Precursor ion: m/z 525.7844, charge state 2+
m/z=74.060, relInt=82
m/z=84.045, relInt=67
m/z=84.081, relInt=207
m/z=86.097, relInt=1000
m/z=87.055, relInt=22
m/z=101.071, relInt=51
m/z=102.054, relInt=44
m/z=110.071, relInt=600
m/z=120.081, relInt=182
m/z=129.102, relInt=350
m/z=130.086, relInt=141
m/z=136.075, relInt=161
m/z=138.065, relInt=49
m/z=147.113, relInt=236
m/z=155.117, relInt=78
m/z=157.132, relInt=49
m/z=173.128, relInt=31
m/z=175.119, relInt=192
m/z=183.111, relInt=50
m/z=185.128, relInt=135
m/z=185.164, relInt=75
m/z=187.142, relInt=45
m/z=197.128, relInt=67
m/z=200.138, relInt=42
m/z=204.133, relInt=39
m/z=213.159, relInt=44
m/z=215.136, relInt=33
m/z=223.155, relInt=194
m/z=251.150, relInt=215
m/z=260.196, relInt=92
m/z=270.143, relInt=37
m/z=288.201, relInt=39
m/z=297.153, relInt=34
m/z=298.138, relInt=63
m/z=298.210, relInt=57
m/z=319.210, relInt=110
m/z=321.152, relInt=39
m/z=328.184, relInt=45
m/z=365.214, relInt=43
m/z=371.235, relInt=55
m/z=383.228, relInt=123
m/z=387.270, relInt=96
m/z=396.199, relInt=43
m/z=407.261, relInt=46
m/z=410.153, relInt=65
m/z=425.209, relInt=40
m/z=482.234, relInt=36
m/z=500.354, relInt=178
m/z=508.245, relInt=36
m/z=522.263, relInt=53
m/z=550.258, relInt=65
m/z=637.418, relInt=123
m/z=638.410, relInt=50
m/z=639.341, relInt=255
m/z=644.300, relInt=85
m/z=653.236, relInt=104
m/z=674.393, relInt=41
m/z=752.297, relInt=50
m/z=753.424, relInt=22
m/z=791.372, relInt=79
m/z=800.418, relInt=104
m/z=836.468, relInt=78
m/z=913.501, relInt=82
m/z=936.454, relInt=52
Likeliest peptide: HLYTEFLK 99%
Modifications: none
Matched intensity: 57%
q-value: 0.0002
Precursor neutral mass: 1049.554 Da
Interpreted peaks: 74.060 immonium T | 84.045 immonium E-H2O | 84.081 immonium K-NH3 | 86.097 immonium L/I | 102.054 immonium E | 110.071 immonium H | 120.081 immonium F | 129.102 y1-H2O | 130.086 y1-NH3 | 136.075 immonium Y | 147.113 y1 | 223.155 a2 | 251.150 b2 | 260.196 y2 | 396.199 b3-H2O | 407.261 y3 | 644.300 b5 | 791.372 b6 | 800.418 y6 | 913.501 y7

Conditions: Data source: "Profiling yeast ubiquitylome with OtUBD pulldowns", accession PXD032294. The sample material stems from Saccharomyces cerevisiae. Conditions of this sample: material: whole cell lysate, affinity pulldown eluate; medium: YPD; time: mid-exponential phase. The proteins were cleaved with trypsin. The data come from Q Exactive.